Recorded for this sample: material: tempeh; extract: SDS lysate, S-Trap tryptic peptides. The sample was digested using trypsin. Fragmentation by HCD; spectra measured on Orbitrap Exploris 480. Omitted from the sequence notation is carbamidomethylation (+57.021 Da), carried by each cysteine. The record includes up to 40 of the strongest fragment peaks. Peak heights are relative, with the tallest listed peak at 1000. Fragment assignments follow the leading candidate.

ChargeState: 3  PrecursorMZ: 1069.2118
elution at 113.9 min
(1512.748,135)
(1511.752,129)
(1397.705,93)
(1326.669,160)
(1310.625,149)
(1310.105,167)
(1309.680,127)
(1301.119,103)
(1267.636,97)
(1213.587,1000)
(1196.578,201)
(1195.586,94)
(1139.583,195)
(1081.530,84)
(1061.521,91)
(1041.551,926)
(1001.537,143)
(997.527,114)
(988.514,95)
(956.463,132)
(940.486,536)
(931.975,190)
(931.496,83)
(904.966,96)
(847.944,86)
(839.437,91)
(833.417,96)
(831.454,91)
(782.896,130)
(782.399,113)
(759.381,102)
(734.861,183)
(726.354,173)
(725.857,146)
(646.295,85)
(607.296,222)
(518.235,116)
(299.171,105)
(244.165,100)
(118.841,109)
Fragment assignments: 518.24 is y4; 646.30 is y5 +Q; 759.38 is y6 +I; 1213.59 is y10; 607.30 is y10²⁺; 1326.67 is y11 +L; 1397.71 is y12 +A; 1511.75 is y13 +N; 1139.58 is b11; 1267.64 is b13 +GA; 734.86 is b15²⁺ +NS; 847.94 is b17²⁺ +LL; 904.97 is b18²⁺ +N; 940.49 is b19²⁺ +A; 1195.59 is y10-H2O; 725.86 is b15-H2O²⁺; 726.35 is b15-NH3²⁺; 782.40 is b16-H2O²⁺; 782.90 is b16-NH3²⁺; 839.44 is b17-NH3²⁺; 931.98 is b19-NH3²⁺; 988.51 is b20-NH3²⁺; 299.17 is int. NLA; 1512.75 is y13 13C
Rank 1: TNDRPSIGNLAGANSLLNALPEEVIQHTFN
Match confidence: 90%
Mods: none
Molecular formula: C138H221N41O47
Monoisotopic mass: 3204.6164 Da
Precursor error: -0.9 ppm
Precursor neutral mass: 3204.614 Da
Cleavage: one end was not made by the enzyme